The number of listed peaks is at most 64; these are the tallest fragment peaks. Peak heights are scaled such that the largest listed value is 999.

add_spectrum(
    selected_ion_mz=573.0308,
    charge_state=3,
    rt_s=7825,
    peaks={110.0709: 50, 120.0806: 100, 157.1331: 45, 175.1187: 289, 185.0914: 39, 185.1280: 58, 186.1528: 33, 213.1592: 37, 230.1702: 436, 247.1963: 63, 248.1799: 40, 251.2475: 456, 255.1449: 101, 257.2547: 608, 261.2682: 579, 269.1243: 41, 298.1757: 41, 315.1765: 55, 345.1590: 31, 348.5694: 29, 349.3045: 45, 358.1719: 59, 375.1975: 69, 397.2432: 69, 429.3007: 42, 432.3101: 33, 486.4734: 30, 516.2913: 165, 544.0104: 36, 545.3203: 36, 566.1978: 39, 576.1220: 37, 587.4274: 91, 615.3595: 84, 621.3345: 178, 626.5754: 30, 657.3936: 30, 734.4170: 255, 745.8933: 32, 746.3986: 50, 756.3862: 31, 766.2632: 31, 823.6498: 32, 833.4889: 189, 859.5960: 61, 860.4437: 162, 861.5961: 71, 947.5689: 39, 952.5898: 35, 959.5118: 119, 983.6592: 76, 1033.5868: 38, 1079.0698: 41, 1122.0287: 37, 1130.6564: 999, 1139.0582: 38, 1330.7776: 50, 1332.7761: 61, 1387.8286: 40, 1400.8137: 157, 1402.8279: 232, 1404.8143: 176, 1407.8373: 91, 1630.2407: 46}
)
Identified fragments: y(1) = 175.1187, y(3) = 375.1975, y(5) = 621.3345, y(6) = 734.4170, y(7) = 833.4889, y(10) = 1130.6564, b(1) = 587.4274, b(5) = 983.6592, y(3)-NH3 = 358.1719, PSI internal = 298.1757, PSIV internal = 397.2432, PSIVIF internal = 657.3936, imm(F) = 120.0806, tag ion = 230.1702
Sequence: (tmt)-K(tmt)PSIVIFVAER
ID confidence: very high, 99%
Monoisotopic mass: 1716.0704 Da | Precursor mass error: +0.1 ppm | Share of listed intensity explained: 39% | Bonds covered: 6 of 10 | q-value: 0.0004 | Source protein: Protein disulfide-isomerase (MGAL_10B042352, A0A8B6BL85) | Residues: 326-336 | Protein's organism: Mytilus galloprovincialis

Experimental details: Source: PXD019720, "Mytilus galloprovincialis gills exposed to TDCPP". Organism(s): Mytilus galloprovincialis. Conditions of this sample: run type: fraction series; material: gills; mixed conditions: control, solvent control (acetone) and TDCPP 10 µg/L at 7 and 28 days; extract: high pH reversed-phase peptide fraction; fraction: fraction 8. Protein digestion was performed with trypsin. Instrument of acquisition: LTQ Orbitrap Elite.